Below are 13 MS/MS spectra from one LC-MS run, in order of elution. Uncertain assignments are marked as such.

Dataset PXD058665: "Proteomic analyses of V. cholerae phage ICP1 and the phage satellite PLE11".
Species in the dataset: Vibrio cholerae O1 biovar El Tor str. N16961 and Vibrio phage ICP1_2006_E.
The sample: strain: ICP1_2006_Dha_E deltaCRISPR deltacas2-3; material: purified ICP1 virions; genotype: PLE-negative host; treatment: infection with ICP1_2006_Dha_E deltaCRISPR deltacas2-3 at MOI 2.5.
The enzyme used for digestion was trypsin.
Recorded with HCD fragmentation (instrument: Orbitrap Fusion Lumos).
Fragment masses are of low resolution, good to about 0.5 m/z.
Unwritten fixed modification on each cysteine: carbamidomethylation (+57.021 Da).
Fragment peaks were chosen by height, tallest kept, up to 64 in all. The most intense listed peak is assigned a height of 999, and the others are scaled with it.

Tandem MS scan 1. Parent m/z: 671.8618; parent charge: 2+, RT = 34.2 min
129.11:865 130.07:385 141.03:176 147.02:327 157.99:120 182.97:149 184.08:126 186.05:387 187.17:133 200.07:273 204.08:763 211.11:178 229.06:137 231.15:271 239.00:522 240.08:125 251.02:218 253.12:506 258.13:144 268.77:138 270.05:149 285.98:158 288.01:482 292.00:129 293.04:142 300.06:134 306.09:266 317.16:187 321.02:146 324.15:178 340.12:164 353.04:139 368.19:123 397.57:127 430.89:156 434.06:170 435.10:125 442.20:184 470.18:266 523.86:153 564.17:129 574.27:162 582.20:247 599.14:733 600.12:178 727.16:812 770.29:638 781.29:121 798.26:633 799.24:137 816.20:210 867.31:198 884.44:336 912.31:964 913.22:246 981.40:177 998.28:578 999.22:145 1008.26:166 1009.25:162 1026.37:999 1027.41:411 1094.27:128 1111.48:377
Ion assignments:
| m/z | ion |
|---|---|
| 147.02 | y1 |
| 204.08 | y2 |
| 317.16 | y3 |
| 270.05 | b2 |
| 470.18 | b4 |
| 599.14 | b5 |
| 727.16 | b6 |
| 798.26 | b7 |
| 912.31 | b8 |
| 1026.37 | b9 |
| 186.05 | y2-H2O |
| 300.06 | y3-NH3 |
| 253.12 | b2-NH3 |
| 324.15 | b3-NH3 |
| 582.20 | b5-NH3 |
| 781.29 | b7-NH3 |
| 442.20 | a4 |
| 600.12 | b5 13C |
| 799.24 | b7 13C |
| 913.22 | b8 13C |
| 1027.41 | b9 13C |
Possible peptides:
1) LRAEQ[Deamidated]QANNIGK, probability 90%
2) LRAEQQ[Deamidated]ANNIGK, probability 5%
The fragments leave the site open.

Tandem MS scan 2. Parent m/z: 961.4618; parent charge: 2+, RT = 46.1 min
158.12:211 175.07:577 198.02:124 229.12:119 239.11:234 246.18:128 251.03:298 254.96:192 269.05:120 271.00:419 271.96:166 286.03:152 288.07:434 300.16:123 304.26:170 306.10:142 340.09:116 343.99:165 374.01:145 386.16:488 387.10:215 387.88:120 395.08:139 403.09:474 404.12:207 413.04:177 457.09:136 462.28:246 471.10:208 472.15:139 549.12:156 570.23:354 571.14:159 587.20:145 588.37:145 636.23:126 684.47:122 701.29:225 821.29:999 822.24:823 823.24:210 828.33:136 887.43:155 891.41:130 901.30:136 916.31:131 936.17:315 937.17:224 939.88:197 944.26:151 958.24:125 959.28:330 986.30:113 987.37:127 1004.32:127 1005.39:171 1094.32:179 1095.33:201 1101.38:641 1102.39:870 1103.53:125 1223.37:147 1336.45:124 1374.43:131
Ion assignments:
| m/z | ion |
|---|---|
| 175.07 | y1 |
| 462.28 | y4 |
| 549.12 | y5 |
| 821.29 | y8 |
| 936.17 | y9 |
| 1094.32 | y11 |
| 288.07 | b2 |
| 403.09 | b3 |
| 587.20 | b5 |
| 828.33 | b7 |
| 986.30 | b9 |
| 1101.38 | b10 |
| 286.03 | y2-H2O |
| 271.00 | b2-NH3 |
| 386.16 | b3-NH3 |
| 570.23 | b5-NH3 |
| 887.43 | a8 |
| 571.14 | b5-NH3 13C |
| 937.17 | y9 13C |
Possible peptides:
1) MRDLALQSAN[Deamidated]GTNSASER, probability 98%

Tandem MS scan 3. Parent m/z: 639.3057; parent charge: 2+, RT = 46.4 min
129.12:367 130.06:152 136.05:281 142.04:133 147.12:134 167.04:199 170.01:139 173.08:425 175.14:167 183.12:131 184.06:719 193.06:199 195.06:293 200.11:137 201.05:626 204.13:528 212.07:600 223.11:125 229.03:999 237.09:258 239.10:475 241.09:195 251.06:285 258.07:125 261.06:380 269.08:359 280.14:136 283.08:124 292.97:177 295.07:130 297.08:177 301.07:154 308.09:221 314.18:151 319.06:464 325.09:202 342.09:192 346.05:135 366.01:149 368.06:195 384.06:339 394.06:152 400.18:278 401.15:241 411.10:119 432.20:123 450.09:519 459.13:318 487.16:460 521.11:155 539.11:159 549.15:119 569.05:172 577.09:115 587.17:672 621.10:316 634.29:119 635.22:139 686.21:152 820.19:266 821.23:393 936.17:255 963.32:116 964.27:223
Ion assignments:
| m/z | ion |
|---|---|
| 147.12 | y1 |
| 204.13 | y2 |
| 319.06 | y3 |
| 450.09 | y4 |
| 587.17 | y5 |
| 686.21 | y6 |
| 229.03 | b2 |
| 342.09 | b3 |
| 129.12 | y1-H2O |
| 301.07 | y3-H2O |
| 432.20 | y4-H2O |
| 212.07 | b2-NH3 |
| 325.09 | b3-NH3 |
| 411.10 | b4-H2O |
| 201.05 | a2 |
| 314.18 | a3 |
| 136.05 | Y immonium |
Possible peptides:
1) NNLSYVHMN[Deamidated]GK, probability 99%

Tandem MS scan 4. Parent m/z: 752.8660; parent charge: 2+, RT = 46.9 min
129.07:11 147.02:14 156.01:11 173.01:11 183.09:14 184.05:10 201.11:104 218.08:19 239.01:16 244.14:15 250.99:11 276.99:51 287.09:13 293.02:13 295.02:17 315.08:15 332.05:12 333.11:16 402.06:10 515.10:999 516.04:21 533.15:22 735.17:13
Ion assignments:
| m/z | ion |
|---|---|
| 147.02 | y1 |
| 218.08 | y2 |
| 333.11 | y3 |
| 533.15 | y5 |
| 515.10 | b5 |
| 201.11 | a2 or y2-NH3 |
| 516.04 | b5 13C |
Possible peptides:
1) DIDGNDQTITVN[Deamidated]AK, probability 50%
2) DIDGN[Deamidated]DQTITVNAK, probability 25%
3) DIDGNDQ[Deamidated]TITVNAK, probability 5%
The fragments leave the site open.

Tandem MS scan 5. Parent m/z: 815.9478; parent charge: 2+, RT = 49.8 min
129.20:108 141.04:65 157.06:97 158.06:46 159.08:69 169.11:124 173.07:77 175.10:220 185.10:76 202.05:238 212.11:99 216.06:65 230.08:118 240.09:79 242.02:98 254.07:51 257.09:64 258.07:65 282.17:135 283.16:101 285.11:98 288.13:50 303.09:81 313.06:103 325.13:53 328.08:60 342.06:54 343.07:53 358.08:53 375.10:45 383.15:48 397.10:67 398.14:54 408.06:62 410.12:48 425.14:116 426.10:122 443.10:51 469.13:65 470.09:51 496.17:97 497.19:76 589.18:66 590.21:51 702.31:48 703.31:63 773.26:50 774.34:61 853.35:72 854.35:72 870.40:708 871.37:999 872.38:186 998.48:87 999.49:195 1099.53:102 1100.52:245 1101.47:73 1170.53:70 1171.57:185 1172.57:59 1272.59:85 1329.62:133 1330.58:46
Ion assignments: none made
Possible peptides: unassigned

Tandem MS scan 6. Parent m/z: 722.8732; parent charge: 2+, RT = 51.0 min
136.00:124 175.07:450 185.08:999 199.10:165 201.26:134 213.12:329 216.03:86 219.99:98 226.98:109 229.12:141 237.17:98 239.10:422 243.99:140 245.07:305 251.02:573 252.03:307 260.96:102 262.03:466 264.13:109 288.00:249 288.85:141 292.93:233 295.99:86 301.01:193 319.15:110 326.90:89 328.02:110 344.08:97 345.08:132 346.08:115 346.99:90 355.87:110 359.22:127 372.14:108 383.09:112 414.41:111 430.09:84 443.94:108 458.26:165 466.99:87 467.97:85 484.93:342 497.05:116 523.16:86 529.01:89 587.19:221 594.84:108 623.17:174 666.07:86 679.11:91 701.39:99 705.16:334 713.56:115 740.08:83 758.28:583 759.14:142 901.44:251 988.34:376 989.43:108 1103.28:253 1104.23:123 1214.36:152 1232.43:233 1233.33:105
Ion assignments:
| m/z | ion |
|---|---|
| 175.07 | y1 |
| 288.00 | y2 |
| 359.22 | y3 |
| 458.26 | y4 |
| 587.19 | y5 |
| 701.39 | y6 |
| 758.28 | y7 |
| 901.44 | y8 |
| 988.34 | y9 |
| 1103.28 | y10 |
| 1232.43 | y11 |
| 213.12 | b2 |
| 1214.36 | y11-H2O |
| 185.08 | a2 |
| 713.56 | precursor-H2O^2 |
| 759.14 | y7 13C |
| 989.43 | y9 13C |
| 1104.23 | y10 13C |
| 1233.33 | y11 13C |
Possible peptides:
1) IVEDSE[Methyl]GNEVAIR, probability 90%

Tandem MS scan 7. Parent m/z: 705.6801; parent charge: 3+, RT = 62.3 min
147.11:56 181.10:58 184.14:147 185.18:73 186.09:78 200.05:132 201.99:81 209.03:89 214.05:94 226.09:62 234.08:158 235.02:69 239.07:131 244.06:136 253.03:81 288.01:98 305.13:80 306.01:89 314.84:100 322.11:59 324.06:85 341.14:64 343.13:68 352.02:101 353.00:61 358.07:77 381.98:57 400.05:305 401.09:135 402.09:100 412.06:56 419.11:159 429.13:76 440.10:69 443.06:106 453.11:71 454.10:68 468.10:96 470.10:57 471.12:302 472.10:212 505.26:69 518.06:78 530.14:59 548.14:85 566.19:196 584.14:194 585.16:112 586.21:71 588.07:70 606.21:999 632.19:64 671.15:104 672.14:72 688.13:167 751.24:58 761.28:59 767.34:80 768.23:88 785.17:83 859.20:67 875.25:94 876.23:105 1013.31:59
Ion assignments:
| m/z | ion |
|---|---|
| 147.11 | y1 |
| 234.08 | y2 |
| 305.13 | y3 |
| 419.11 | y4 |
| 518.06 | y5 |
| 632.19 | y6 |
| 761.28 | y7 |
| 875.25 | y8 |
| 400.05 | b3 |
| 471.12 | b4 |
| 584.14 | b5 |
| 671.15 | b6 |
| 785.17 | b7 |
| 1013.31 | b9 |
| 288.01 | y3-NH3 |
| 381.98 | b3-H2O |
| 453.11 | b4-H2O |
| 566.19 | b5-H2O |
| 767.34 | b7-H2O |
| 768.23 | b7-NH3 |
| 443.06 | a4 |
Possible peptides:
1) FN[Deamidated]HAISNLDNINENVNASK, probability 95%

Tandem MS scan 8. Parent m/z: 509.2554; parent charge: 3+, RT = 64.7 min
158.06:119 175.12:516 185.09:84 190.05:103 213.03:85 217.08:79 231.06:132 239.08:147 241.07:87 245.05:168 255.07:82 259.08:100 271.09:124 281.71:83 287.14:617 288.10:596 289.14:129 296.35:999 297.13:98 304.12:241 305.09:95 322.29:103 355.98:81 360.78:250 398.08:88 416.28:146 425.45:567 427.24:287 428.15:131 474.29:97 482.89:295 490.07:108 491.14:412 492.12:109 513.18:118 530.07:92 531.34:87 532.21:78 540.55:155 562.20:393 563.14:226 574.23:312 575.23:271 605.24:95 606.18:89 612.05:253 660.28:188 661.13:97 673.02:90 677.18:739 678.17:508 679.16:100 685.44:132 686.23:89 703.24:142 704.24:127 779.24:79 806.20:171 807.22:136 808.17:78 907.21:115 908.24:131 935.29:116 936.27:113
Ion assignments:
| m/z | ion |
|---|---|
| 175.12 | y1 |
| 288.10 | y2 |
| 296.35 | y4^2 |
| 425.45 | y6^2 |
| 482.89 | y7^2 |
| 612.05 | y9^2 |
| 304.12 | b2 |
| 562.20 | b4 |
| 281.71 | b4^2 |
| 677.18 | b5 |
| 806.20 | b6 |
| 935.29 | b7 |
| 158.06 | y1-NH3 |
| 271.09 | y2-NH3 |
| 427.24 | y3-NH3 |
| 574.23 | y4-NH3 |
| 360.78 | y5^2 or y8^3 |
Possible peptides:
1) FRE[Methyl]DDEEFRLR, probability 70%
2) FRED[Methyl]DEEFRLR, probability 15%
The fragments leave the site open.

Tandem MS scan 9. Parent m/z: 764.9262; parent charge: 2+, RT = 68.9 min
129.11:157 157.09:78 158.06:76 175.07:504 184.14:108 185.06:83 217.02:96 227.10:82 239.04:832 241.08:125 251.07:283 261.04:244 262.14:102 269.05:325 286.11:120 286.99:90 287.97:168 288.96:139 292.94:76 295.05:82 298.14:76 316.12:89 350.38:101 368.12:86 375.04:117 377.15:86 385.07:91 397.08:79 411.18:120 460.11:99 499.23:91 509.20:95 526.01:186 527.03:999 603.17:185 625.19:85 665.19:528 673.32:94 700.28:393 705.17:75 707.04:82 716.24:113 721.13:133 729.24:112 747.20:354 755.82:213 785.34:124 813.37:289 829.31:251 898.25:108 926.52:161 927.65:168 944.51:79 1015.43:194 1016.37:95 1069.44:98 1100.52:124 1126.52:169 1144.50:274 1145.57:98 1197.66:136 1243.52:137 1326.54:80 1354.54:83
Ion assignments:
| m/z | ion |
|---|---|
| 175.07 | y1 |
| 460.11 | y4 |
| 603.17 | y5 |
| 716.24 | y6 |
| 829.31 | y7 |
| 1015.43 | y9 |
| 1144.50 | y10 |
| 1243.52 | y11 |
| 286.11 | b2 |
| 385.07 | b3 |
| 700.28 | b6 |
| 813.37 | b7 |
| 926.52 | b8 |
| 1069.44 | b9 |
| 1126.52 | b10 |
| 1354.54 | b12 |
| 157.09 | y1-H2O |
| 269.05 | b2-NH3 |
| 368.12 | b3-NH3 |
| 785.34 | a7 |
| 1326.54 | a12 |
| 755.82 | precursor-H2O^2 |
| 1016.37 | y9 13C |
| 1145.57 | y10 13C |
Possible peptides:
1) ERVESVLIE[Methyl]GVER, probability 90%

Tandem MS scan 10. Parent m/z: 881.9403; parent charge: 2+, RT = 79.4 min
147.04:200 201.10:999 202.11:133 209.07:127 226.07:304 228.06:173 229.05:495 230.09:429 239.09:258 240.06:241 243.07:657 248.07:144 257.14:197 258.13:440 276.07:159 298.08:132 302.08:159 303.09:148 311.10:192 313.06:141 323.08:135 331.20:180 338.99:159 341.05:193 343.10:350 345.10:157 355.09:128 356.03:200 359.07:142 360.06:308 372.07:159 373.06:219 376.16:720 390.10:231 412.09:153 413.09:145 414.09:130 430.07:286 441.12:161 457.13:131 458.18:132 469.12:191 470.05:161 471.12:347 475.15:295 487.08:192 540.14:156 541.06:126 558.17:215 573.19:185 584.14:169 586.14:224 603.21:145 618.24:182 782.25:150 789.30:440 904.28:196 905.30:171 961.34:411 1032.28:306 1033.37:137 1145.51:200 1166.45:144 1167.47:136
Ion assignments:
| m/z | ion |
|---|---|
| 147.04 | y1 |
| 376.16 | y3 |
| 475.15 | y4 |
| 603.21 | y5 |
| 789.30 | y7 |
| 904.28 | y8 |
| 961.34 | y9 |
| 1032.28 | y10 |
| 1145.51 | y11 |
| 573.19 | y11^2 |
| 229.05 | b2 |
| 343.10 | b3 |
| 471.12 | b4 |
| 618.24 | b5 |
| 257.14 | y2-H2O |
| 359.07 | y3-NH3 |
| 458.18 | y4-NH3 |
| 201.10 | a2 |
| 1033.37 | y10 13C |
Possible peptides:
1) DLNQFLAGN[Deamidated]GEQVTQK, probability 98%

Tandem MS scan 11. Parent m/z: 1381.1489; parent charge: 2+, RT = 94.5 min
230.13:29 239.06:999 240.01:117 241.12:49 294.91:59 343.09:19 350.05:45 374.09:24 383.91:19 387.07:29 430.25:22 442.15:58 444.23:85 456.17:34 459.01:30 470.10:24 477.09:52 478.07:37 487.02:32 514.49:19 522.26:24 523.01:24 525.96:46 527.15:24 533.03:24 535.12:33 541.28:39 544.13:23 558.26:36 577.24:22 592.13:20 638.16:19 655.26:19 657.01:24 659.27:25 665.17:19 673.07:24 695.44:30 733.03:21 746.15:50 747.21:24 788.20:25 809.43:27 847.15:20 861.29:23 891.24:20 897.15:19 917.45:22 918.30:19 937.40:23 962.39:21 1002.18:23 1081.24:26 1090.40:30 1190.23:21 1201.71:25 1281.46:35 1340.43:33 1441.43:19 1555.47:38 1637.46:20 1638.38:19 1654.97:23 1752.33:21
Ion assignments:
| m/z | ion |
|---|---|
| 444.23 | y4 |
| 558.26 | y5 |
| 659.27 | y6 |
| 746.15 | y7 |
| 861.29 | y8 |
| 1081.24 | y10 |
| 1340.43 | y13 |
| 1555.47 | y15 |
| 374.09 | b4 |
| 487.02 | b5 |
| 673.07 | b6 |
| 937.40 | b8 |
| 230.13 | y2-H2O |
| 541.28 | y5-NH3 |
| 470.10 | b5-NH3 |
| 1090.40 | b10-NH3 |
| 459.01 | a5 |
| 747.21 | y7 13C |
Possible peptides:
1) GSDNIWYTAVVNTGSDYGN[Deamidated]STNPVTK, probability 90%

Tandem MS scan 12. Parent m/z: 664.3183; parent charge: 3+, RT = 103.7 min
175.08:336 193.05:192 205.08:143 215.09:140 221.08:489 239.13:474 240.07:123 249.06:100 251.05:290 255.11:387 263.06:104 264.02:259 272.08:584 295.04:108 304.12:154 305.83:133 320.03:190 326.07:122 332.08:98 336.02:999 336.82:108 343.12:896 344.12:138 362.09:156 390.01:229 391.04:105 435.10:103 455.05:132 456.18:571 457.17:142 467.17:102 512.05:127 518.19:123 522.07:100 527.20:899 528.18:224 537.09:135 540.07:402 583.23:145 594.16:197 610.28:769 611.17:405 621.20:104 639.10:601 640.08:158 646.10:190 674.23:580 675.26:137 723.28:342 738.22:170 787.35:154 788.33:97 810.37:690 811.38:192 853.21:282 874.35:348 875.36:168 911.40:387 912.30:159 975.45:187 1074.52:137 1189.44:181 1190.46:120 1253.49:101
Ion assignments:
| m/z | ion |
|---|---|
| 175.08 | y1 |
| 272.08 | y2 |
| 343.12 | y3 |
| 456.18 | y4 |
| 527.20 | y5 |
| 264.02 | y5^2 |
| 674.23 | y6 |
| 787.35 | y7 |
| 874.35 | y8 |
| 975.45 | y9 |
| 1253.49 | y11 |
| 221.08 | b2 |
| 336.02 | b3 |
| 540.07 | b5 |
| 639.10 | b6 |
| 738.22 | b7 |
| 853.21 | b8 |
| 326.07 | y3-NH3 |
| 522.07 | b5-H2O |
| 621.20 | b6-H2O |
| 193.05 | a2 |
| 455.05 | a4 |
| 512.05 | a5 |
| 457.17 | y4 13C |
| 528.18 | y5 13C |
| 640.08 | b6 13C |
| 675.26 | y6 13C |
| 788.33 | y7 13C |
| 875.36 | y8 13C |
Possible peptides:
1) M[Dioxidation]GDFGVVDYTSLM[Oxidation]ALAPR, probability 90%

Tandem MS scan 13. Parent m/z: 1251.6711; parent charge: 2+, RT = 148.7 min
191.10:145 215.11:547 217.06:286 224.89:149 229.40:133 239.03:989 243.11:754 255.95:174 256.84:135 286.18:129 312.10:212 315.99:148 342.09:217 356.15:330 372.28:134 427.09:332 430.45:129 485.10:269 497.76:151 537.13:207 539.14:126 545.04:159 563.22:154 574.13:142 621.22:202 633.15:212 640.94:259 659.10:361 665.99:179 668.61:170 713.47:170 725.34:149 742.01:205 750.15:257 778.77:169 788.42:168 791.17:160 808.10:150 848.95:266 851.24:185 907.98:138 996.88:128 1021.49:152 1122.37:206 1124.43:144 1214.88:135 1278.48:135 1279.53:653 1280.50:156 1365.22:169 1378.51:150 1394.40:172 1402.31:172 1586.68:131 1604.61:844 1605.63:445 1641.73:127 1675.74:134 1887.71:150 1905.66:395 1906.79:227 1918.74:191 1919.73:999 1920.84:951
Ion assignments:
| m/z | ion |
|---|---|
| 621.22 | y5 |
| 851.24 | y7 |
| 1021.49 | y9 |
| 1122.37 | y10 |
| 1278.48 | y12 |
| 1918.74 | y18 |
| 243.11 | b2 |
| 356.15 | b3 |
| 485.10 | b4 |
| 1586.68 | y15-NH3 |
| 224.89 | b2-H2O |
| 215.11 | a2 |
Possible peptides:
1) EIIEVPFAPLDGVTVASE[Methyl]VEAFR, probability 35%